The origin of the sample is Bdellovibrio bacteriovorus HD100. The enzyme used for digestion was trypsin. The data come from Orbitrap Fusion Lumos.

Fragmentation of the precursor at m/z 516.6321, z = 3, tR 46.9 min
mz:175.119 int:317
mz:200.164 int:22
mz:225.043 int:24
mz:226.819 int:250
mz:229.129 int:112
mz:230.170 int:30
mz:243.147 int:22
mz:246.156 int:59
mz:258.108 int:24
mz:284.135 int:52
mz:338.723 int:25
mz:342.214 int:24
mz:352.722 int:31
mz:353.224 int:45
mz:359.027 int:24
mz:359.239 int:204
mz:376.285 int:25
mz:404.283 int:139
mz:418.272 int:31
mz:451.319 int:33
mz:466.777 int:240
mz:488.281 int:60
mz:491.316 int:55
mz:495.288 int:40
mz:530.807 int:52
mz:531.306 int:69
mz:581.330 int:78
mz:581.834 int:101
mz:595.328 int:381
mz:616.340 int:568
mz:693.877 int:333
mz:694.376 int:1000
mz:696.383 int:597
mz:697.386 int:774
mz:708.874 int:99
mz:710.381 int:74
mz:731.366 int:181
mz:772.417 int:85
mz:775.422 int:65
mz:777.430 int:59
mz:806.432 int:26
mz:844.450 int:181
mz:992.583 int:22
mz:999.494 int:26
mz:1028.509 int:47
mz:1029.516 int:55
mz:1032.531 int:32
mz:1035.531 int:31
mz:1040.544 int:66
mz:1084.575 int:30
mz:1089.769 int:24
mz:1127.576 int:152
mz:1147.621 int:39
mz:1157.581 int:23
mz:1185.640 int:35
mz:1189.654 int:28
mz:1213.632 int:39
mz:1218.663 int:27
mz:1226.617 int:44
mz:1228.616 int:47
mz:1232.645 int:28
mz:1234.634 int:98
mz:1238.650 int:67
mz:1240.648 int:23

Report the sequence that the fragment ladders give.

The precursor, m/z 516.6321 with charge state 3+, has neutral mass 1546.874 Da.

y ladder, read from the C-terminal end, beginning with water plus a proton (19.018):
y1 175.119: +156.101 = R
y2 246.156: +71.037 = A
y3 359.239: +113.083 = L/I
y4 488.281: +129.042 = E
y? 616.340: +128.059 = a gap that may be Q, or A + G (this step gives no order)
y? 731.366: +115.026 = D
y? 844.450: +113.084 = L/I
End of the y ladder to MH+: 703.43 = an open gap

b series, N-terminal end first, starting from the mass of a proton (1.007):
b1 404.283: +403.276 = V with the terminal +304.21
b2 491.316: +87.033 = S
b? 1189.654: +698.338 = an open gap
MH+ - H2O - last b ion: 340.22 = an open gap

From b 491.316, y 844.450 and the neutral mass: 213.12 = a gap that may be G + R, or N + V (this step gives no order)

These singly charged ions give only part of the sequence: [+304.2071]-VS<213.12>LD<128.059>ELAR. L is written for L/I.

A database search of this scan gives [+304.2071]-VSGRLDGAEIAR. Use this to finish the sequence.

213.12: GR, 213.123 by calculation
128.059: GA, 128.059 by calculation
Whole peptide: calculated 1546.875 Da, measured 1546.874.

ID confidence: 99%
Matched peaks: 175.119 = y1+, 229.129 = y2-NH3+, 246.156 = y2+, 258.108 = int. GAE, 342.214 = y3-NH3+, 352.722 = b4++, 359.239 = y3+, 376.285 = a1+, 404.283 = b1+, 466.777 = b6++, 488.281 = y4+, 491.316 = b2+, 495.288 = b7++, 530.807 = b8++, 595.328 = b9++, 616.340 = y6+, 731.366 = y7+, 844.450 = y8+, 1040.544 = y10-NH3+, 1127.576 = y11-NH3+, 1189.654 = b9+